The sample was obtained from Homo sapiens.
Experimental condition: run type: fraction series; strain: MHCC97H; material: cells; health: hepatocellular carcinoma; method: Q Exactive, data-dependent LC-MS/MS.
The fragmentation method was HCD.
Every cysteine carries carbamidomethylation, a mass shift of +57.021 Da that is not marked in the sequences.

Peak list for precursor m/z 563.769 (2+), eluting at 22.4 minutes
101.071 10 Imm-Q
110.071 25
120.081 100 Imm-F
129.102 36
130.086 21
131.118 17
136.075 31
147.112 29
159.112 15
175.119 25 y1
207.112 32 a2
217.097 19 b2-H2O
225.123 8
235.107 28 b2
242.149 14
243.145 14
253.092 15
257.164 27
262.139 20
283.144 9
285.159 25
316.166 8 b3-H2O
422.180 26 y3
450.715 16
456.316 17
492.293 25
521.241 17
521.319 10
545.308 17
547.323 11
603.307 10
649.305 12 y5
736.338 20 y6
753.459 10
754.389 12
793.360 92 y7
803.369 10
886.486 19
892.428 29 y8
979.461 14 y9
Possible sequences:
1. FSVGSQVSCR | 0.99
Modified residues: only the fixed ones; Elemental formula: C46H75N15O16S; Calculated mass: 1125.5237 Da; Explained intensity: 47%; Protein: Protein LSM12 (LSM12, Q3MHD2); Location: 9-18